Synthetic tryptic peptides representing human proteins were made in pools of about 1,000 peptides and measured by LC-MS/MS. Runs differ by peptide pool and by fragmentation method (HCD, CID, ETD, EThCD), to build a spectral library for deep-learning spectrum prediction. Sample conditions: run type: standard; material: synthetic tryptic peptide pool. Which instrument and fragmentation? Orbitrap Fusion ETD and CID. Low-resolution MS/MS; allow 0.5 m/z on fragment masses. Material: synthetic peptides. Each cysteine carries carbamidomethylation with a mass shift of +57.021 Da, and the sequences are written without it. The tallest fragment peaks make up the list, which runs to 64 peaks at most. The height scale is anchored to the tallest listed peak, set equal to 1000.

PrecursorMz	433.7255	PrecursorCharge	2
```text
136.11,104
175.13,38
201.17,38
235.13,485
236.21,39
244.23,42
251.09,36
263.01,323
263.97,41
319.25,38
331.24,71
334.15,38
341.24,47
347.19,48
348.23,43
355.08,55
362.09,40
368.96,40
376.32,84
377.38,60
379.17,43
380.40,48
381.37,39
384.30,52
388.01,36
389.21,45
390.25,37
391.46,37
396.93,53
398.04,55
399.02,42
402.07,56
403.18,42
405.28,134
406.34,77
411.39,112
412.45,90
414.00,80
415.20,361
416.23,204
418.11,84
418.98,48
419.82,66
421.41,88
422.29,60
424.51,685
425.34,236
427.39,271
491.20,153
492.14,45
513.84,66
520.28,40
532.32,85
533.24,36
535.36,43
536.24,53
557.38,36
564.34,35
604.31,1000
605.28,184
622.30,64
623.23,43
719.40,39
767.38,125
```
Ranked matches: {"VYLCSPK": "very strong, 99%"}
Mods: only the fixed ones | Molecular formula: C39H63N9O11S | Explained intensity: 46% | Measured neutral mass: 865.436 Da
Peak labels: 604.31 y(5), 424.51 p-H2O++, 235.13 a(2), 263.01 b(2), 491.20 y(4), 767.38 y(6), 136.11 imm Y, 376.32 b(3), 331.24 y(3), 536.24 b(4), 492.14 y(4) isotope, 244.23 y(2)